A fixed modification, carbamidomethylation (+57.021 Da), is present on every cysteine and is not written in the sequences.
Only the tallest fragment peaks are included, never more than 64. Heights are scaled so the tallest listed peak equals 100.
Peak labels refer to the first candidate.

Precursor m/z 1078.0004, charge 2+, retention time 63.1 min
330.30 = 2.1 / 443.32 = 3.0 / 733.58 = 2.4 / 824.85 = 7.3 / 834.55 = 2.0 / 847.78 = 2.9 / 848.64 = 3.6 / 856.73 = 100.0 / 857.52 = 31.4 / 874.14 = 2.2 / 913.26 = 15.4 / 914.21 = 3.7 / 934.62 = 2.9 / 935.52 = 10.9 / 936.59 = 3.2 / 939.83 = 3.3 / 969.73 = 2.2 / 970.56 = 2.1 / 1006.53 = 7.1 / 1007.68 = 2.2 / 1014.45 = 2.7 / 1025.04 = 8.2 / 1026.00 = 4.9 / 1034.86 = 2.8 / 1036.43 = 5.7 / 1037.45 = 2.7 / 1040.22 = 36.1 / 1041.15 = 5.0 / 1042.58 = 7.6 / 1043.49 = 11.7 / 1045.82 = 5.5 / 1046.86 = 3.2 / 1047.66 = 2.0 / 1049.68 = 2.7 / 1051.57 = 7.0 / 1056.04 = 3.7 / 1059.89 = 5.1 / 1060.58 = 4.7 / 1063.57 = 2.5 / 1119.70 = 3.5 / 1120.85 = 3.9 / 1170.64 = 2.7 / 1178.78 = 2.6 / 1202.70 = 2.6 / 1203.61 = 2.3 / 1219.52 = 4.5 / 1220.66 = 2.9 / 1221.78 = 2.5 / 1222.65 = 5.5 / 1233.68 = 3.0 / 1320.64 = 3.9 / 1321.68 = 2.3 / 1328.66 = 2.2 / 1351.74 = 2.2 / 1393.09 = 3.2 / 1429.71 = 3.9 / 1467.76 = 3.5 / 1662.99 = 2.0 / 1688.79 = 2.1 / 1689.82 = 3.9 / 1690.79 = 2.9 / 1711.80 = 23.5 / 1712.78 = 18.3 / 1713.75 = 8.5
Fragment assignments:
* 733.58 = y6+
* 935.52 = y8+ +SD
* 1006.53 = y9+ +A
* 1119.70 = y10+ +L
* 856.73 = y15++
* 913.26 = y16++ +I
* 330.30 = b3+ +SEI
* 443.32 = b4+ +I
* 834.55 = b7+ +PM[+15.9949]F
* 1036.43 = b9+ +SN[+0.9840]
* 1202.70 = b11-H2O+
* 936.59 = y8+ M+1
* 1007.68 = y9+ M+1
* 1037.45 = b9+ M+1
Possible peptides:
1) SEIIPM[+15.9949]FSN[+0.9840]LASDEQDSVR (0.75)
2) SEIIPM[+15.9949]FSNLASDEQDSVR isolated at M+1 (0.10)
3) something else (0.15)
Organism: Mus musculus | Observed mass: 2153.986 Da

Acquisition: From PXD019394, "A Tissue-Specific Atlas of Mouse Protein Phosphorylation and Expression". organism=Mus musculus. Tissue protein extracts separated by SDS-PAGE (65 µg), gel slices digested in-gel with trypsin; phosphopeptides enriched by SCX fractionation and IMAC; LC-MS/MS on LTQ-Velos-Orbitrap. Protein digestion was performed with trypsin. The technique used to fragment the peptides was CID. Expect fragment mass errors of up to 0.5 m/z.